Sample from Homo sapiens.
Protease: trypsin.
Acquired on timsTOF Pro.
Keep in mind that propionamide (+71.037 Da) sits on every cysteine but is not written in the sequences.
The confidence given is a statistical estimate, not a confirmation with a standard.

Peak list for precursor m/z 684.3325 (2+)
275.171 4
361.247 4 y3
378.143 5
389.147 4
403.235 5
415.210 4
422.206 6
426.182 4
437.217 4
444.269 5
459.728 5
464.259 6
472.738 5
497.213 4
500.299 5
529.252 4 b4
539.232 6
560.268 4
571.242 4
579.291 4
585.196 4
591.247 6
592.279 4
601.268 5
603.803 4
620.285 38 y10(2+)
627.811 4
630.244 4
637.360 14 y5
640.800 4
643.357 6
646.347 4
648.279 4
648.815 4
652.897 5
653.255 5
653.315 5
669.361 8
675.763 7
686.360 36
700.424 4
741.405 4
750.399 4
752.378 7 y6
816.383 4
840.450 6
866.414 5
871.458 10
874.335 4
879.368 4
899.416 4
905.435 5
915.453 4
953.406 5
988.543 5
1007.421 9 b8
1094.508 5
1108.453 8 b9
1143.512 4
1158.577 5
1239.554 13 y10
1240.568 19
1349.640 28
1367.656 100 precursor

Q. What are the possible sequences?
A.
1) KPCESDFETIK 99%

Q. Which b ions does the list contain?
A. b4, b8 and b9.